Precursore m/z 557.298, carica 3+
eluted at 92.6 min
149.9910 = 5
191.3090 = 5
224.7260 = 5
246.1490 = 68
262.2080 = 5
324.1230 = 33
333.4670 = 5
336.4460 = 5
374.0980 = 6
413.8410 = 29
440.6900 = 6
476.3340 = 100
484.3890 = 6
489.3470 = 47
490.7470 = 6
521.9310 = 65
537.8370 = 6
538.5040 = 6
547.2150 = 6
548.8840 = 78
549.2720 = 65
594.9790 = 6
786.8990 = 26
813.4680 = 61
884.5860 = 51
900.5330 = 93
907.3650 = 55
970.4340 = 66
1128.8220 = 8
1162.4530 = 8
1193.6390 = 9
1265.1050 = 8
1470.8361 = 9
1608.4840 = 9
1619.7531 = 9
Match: KGEPHHELPPGSTKR
How sure: 60%
Alternative assignments: something else (40%)
Measured neutral mass: 1668.872 Da
Fragment assignments: 246.1490 (y4^2+); 549.2720 (b5)

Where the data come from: In terms of species, the sample is from Homo sapiens. The study examines protein persulfidation and total proteome changes in esophageal epithelium across healthy squamous, reflux-exposed (GERD) and metaplastic (Barrett's esophagus) tissue from patients. Experimental models altering hydrogen sulfide levels are also used. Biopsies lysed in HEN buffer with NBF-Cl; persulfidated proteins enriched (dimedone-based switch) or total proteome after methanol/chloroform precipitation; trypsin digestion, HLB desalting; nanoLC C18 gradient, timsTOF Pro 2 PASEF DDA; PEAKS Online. Sample details: material: esophageal biopsy. The proteins underwent trypsin digestion. The spectra were recorded on timsTOF Pro 2.